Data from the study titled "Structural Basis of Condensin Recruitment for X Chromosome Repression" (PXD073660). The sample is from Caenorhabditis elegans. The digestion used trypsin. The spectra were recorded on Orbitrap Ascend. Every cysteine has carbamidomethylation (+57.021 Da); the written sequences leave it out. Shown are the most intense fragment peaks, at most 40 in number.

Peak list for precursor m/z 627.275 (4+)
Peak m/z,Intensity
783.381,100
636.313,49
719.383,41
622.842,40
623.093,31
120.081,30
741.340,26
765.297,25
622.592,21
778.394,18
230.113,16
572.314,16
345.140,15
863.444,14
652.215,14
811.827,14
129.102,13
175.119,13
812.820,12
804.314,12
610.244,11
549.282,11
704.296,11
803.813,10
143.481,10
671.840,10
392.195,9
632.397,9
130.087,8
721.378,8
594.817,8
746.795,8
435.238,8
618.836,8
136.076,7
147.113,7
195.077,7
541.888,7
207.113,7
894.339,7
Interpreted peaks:
y6	783.381
y5	636.313
y6-64	719.383
Imm-F	120.081
b7	741.340
b2	230.113
y5-64	572.314
b3	345.140
y1	175.119
b6-18	610.244
y4	549.282
y12(2+)	704.296
y6(2+)	392.195
y3	435.238
First choice: TQDPDAIEGTASDANNVFSNLM[+15.9949]R with an aluminium ion in place of three protons (+23.958 Da) (unlocalised), 40%